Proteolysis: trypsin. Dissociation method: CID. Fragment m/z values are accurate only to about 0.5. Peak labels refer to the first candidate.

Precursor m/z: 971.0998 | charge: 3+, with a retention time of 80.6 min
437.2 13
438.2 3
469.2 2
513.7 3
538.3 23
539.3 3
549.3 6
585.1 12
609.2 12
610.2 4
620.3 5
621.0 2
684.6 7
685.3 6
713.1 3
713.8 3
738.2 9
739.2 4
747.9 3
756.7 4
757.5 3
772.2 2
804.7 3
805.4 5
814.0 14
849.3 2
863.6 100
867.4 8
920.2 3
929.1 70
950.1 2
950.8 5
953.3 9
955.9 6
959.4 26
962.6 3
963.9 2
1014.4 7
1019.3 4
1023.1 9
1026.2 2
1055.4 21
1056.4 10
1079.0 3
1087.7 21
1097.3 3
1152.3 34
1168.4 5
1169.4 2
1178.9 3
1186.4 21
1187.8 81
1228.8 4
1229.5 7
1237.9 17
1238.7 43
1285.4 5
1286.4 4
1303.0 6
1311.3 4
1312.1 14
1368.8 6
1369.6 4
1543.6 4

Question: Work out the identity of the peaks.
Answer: 863.6 [b15++]; 1187.8 [b21++]; 929.1 [b16++]; 1152.3 [b20++]; 538.3 [y4]; 1186.4 [y10]; 1055.4 [y9]; 1087.7 [b19++]; 1237.9 [b22++]; 814.0 [b14++]; 437.2 [y3]; 609.2 [y5]; 585.1 [b9++]; 1056.4 [y9 isotope]; 738.2 [y6]; 1023.1 [b18++]; 867.4 [y7]; 549.3 [b8++]; 1285.4 [y11]; 620.3 [b10++]; 1543.6 [y14]; 1286.4 [y11 isotope]; 756.7 [b13++]; 739.2 [y6 isotope]; 610.2 [y5 isotope]; 438.2 [y3 isotope]; 539.3 [y4 isotope]; 513.7 [b7++]; 1097.3 [b8]; 849.3 [y7-H2O]; 772.2 [y14++]

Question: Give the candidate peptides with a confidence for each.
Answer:
* (tmt)-HDNEETAAAAEGSNVMSTEEATFDR (prob. 0.99)